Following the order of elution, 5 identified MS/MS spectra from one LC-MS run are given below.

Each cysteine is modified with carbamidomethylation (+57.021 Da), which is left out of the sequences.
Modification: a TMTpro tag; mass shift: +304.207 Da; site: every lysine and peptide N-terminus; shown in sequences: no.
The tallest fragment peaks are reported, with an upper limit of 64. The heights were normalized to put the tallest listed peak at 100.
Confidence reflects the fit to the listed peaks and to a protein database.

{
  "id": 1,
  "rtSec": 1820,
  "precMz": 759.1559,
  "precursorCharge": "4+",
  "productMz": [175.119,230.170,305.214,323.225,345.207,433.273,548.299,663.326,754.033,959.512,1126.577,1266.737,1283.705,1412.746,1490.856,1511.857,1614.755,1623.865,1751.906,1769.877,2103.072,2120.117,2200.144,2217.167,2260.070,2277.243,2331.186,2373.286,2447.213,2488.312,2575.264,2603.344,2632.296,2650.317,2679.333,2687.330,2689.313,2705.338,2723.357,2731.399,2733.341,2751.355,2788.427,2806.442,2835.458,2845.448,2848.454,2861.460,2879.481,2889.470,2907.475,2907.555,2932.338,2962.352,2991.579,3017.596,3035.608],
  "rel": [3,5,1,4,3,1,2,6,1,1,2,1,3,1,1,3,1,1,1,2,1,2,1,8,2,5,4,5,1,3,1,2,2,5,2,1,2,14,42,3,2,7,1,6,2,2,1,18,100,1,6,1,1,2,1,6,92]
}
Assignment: QDDLGKGGNEESTKTGNAGSR
Est. probability: 90%
Matched intensity: 4%
Taxon: Rattus norvegicus
Observed mass: 3032.594 Da
Fragment annotation:
y_1: 175.119
tag ion: 305.214
b_1: 433.273
b_2: 548.299
b_3: 663.326
b_11: 1751.906

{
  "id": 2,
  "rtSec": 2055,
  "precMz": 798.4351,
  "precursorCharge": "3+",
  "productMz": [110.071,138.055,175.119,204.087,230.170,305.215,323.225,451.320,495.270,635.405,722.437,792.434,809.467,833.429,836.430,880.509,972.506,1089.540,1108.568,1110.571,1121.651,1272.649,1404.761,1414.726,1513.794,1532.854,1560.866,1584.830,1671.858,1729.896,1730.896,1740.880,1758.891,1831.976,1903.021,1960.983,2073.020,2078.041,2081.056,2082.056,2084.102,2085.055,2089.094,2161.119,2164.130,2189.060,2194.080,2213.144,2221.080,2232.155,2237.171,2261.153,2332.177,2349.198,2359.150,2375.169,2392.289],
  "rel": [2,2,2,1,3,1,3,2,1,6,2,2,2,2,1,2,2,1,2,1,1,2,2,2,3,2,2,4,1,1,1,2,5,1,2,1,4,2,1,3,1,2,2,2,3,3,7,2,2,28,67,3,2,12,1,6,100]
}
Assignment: GEAAAERPGEAAVASSPSK
Est. probability: 90%
Matched intensity: 16%
Taxon: Rattus norvegicus
Observed mass: 2392.283 Da
Fragment annotation:
tag ion: 305.215
y_1: 451.320
b_7²⁺: 495.270
y_3: 635.405
y_4: 722.437
precursor-H2O³⁺: 792.434
y_5: 809.467
b_6: 833.429
b_15²⁺: 836.430
y_6: 880.509
b_7-NH3: 972.506
y_9: 1121.651
b_10: 1272.649
y_12: 1404.761
b_12: 1414.726
b_13: 1513.794
y_13: 1560.866
b_14: 1584.830
b_15: 1671.858
a_16: 1730.896
b_16-H2O: 1740.880
b_16: 1758.891
y_16: 1831.976
y_17: 1903.021

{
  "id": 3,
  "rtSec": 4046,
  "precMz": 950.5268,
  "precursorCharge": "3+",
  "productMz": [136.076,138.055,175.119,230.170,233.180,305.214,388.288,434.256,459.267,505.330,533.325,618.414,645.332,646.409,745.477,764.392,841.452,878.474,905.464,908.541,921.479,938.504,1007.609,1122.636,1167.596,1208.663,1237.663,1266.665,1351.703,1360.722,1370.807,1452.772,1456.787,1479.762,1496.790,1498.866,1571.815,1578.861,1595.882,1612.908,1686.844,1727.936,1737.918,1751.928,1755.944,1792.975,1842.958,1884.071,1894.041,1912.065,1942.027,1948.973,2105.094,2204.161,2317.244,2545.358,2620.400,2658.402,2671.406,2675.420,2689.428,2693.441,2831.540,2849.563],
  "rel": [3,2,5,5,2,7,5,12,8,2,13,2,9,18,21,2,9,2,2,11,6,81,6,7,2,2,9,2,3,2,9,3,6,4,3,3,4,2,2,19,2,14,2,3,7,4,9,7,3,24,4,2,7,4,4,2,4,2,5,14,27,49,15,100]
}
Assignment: EVIVYVDDNQKPPVGEGLNR
Est. probability: 99%
Matched intensity: 71%
Taxon: Rattus norvegicus
Observed mass: 2848.559 Da
Fragment annotation:
Y immonium: 136.076
y_1: 175.119
tag ion: 305.214
b_1: 434.256
y_4: 459.267
a_2: 505.330
b_2: 533.325
a_3: 618.414
y_6: 645.332
b_3: 646.409
b_4: 745.477
y_8: 841.452
b_5: 908.541
y_9-NH3: 921.479
y_9: 938.504
b_6: 1007.609
b_7: 1122.636
y_19²⁺: 1208.663
b_8: 1237.663
b_9: 1351.703
y_10: 1370.807
b_10: 1479.762
y_11: 1498.866
y_12-NH3: 1595.882
y_12: 1612.908
y_13: 1727.936
y_14: 1842.958
a_11: 1884.071
b_11-H2O: 1894.041
b_11: 1912.065
y_15: 1942.027
y_16: 2105.094
y_17: 2204.161
y_18: 2317.244
b_19-NH3: 2658.402
precursor: 2849.563

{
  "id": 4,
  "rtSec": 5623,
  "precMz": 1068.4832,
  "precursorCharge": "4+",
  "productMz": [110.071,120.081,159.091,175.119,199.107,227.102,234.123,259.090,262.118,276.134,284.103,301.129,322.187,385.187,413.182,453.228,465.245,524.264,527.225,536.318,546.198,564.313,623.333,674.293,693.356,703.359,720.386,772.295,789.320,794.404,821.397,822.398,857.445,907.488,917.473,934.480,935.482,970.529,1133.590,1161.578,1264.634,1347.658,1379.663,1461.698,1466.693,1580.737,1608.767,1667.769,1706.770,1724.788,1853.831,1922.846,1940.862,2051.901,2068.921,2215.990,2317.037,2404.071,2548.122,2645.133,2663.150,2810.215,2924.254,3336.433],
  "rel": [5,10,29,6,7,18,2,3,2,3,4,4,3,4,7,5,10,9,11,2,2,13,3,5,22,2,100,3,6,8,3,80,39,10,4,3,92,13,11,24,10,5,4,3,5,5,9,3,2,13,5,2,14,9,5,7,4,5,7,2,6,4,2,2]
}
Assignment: CVEELPEWNFDGSSTFQSEGSNSDMYLHPVAMFR
Est. probability: 99%
Matched intensity: 97%
Observed mass: 4269.904 Da
Fragment annotation:
H immonium: 110.071
F immonium: 120.081
W immonium: 159.091
y_1: 175.119
int. PE-CO: 199.107
int. PE: 227.102
int. NF-CO: 234.123
int. NF: 262.118
int. FQ: 276.134
int. WN: 301.129
y_2: 322.187
int. PEW: 413.182
y_3: 453.228
b_1: 465.245
y_4: 524.264
int. PEWN: 527.225
a_2: 536.318
b_2: 564.313
y_5: 623.333
int. PEWNF: 674.293
b_3: 693.356
y_6-NH3: 703.359
y_6: 720.386
int. PEWNFD: 789.320
a_4: 794.404
b_4: 822.398
y_7: 857.445
a_5: 907.488
b_5-H2O: 917.473
b_5: 935.482
y_8: 970.529
y_9: 1133.590
b_7: 1161.578
y_10: 1264.634
b_8: 1347.658
y_11: 1379.663
b_9: 1461.698
y_12: 1466.693
y_13: 1580.737
b_10: 1608.767
y_14: 1667.769
b_11-NH3: 1706.770
y_15: 1724.788
y_16: 1853.831
y_17-H2O: 1922.846
y_17: 1940.862
y_18-NH3: 2051.901
y_18: 2068.921
y_19: 2215.990
y_20: 2317.037
y_21: 2404.071
y_23: 2548.122
y_24-H2O: 2645.133
y_24: 2663.150
y_25: 2810.215
y_26: 2924.254
y_29: 3336.433

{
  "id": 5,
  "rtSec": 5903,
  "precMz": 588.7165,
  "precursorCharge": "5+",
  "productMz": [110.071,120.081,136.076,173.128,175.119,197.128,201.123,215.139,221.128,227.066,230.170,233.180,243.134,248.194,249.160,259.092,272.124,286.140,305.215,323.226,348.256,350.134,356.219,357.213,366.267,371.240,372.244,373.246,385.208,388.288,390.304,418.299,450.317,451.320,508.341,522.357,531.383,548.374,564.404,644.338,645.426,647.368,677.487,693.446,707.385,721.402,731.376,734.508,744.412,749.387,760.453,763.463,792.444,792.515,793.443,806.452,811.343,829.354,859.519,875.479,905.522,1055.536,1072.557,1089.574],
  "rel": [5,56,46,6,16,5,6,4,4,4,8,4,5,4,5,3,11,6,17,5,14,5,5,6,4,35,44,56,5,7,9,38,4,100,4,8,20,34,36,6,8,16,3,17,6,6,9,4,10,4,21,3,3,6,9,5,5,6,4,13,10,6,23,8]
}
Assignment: IINDDQSFYADVYLEDGLIK
Est. probability: 90%
Matched intensity: 48%
Taxon: Rattus norvegicus
Observed mass: 2938.546 Da
Fragment annotation:
F immonium: 120.081
Y immonium: 136.076
int. LE-CO: 215.139
int. LE: 243.134
int. ADV: 286.140
tag ion: 305.215
int. YAD: 350.134
a_1: 390.304
b_1: 418.299
y_1: 451.320
b_2: 531.383
y_2: 564.404
b_3: 645.426
y_3: 677.487
y_4: 734.508
b_4: 760.453
b_5: 875.479
b_7-H2O: 1072.557

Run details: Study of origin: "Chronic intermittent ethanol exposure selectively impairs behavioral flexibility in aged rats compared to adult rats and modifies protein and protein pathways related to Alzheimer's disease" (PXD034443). This one is from Rattus norvegicus. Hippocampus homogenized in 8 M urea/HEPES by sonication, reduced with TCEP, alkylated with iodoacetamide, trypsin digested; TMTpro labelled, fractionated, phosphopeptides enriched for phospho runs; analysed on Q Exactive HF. Recorded for this sample: material: hippocampus; time: young adult (8 weeks old at start); tmt mix: ethanol gavage and water gavage rats; fraction: 21. Enzyme used for proteolysis: trypsin. Which instrument? Q Exactive HF.